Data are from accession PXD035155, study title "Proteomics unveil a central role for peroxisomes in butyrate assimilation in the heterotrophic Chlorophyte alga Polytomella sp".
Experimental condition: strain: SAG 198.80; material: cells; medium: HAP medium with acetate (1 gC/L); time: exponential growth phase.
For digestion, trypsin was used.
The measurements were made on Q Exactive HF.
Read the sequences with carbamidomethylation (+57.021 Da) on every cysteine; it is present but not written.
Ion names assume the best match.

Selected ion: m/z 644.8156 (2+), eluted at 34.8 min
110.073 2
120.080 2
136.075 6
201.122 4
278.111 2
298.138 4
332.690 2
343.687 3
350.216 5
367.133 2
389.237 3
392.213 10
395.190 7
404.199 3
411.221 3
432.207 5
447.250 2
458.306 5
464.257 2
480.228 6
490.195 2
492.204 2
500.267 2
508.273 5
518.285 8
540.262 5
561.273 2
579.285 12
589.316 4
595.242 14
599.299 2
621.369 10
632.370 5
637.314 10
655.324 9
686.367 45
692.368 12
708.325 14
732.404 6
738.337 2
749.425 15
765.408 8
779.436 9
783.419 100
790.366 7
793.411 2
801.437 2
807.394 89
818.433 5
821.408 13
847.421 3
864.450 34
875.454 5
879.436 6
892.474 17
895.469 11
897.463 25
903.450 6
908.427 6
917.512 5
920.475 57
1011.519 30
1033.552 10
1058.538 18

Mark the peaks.
F immonium = 120.080, Y immonium = 136.075, b3 = 278.111, y4 = 458.306, y9-NH3^2 = 579.285, y5 = 621.369, y6-NH3 = 732.404, y6 = 749.425, y7-NH3 = 847.421, y7 = 864.450, y8 = 1011.519

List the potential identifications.
1) GGYFDQYGIIR - very strong

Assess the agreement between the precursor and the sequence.
Calculated m/z: 644.8197; error: -6.3 ppm.

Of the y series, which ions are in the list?
y4, y5, y6, y7 and y8.

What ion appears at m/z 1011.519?
The ion y8 accounts for m/z 1011.519: the last 8 residues (FDQYGIIR), charge 1+.

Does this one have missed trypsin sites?
No missed sites.